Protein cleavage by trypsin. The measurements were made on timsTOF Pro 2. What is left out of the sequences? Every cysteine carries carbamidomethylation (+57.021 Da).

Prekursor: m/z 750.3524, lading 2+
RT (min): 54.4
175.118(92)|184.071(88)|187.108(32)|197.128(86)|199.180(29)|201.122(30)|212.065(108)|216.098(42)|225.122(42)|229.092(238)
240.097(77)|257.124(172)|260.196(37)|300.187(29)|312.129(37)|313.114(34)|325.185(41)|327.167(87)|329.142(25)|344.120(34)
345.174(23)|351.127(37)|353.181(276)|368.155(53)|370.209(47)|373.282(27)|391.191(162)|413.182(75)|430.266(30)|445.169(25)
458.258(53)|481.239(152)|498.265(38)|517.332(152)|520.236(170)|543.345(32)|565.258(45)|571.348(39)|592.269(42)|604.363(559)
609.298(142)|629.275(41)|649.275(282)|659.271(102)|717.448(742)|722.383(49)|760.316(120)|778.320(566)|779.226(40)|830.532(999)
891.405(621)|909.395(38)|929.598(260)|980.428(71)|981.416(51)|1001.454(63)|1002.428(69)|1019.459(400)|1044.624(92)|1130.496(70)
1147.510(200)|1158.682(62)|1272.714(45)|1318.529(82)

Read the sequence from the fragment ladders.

The 2+ precursor at m/z 750.3524 corresponds to a neutral mass of 1498.690 Da.

The y-ion series, read from the C-terminus, with a start of 19.018 (water plus a proton):
y1 175.118: +156.100 = R
y3 391.191: +216.073 = possibly D + T, or E + S (order not shown)
y4 520.236: +129.045 = E
y5 649.275: +129.039 = E
y6 778.320: +129.045 = E
y7 891.405: +113.085 = L/I
y8 1019.459: +128.054 = Q
y9 1147.510: +128.051 = Q
Delta mass, final y ion to intact peptide (MH+): 352.19 = a stretch that the mass alone does not identify

b ladder from the N-terminus, baseline proton = 1.007:
b? 225.122: +224.115 = a stretch that the mass alone does not identify
b? 353.181: +128.059 = Q
b? 481.239: +128.058 = Q
b? 609.298: +128.059 = Q
b? 722.383: +113.085 = L/I

That gives [gap 224.115]QQQLEEE[gap 216.073]R; these steps do not settle the rest. Read L as L or I.

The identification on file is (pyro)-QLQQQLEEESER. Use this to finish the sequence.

The gap of 224.115 is (pyro)-QL, calculated 224.116.
The gap of 216.073 is SE, calculated 216.075.
Peptide mass: 1498.690 Da (calculated).

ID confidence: very strong
Peak annotations:
y7 891.405
y6 778.320
y8 1019.459
y5 649.275
b3 353.181
y9 1147.510
internal-QQ 257.124
y4 520.236
y3 391.191
b4 481.239
b5 609.298
y6-H2O 760.316
y1 175.118
a2 197.128
y9-NH3 1130.496
y8-NH3 1002.428
y8-H2O 1001.454
b6 722.383
internal-LQQ 370.209
y9-H2O 2+ 565.258
b5-NH3 592.269
b2 225.122
a3 325.185
internal-LQQQ 498.265
Looks chimeric with: NNTTTNNNTNNDVIISGSILK (3+), giving b2 229.092, y2 260.196, y3 373.282, y5 517.332, y6 604.363, y7 717.448, y8 830.532, y9 929.598, y10 1044.624, y12 1272.714, b12 1318.529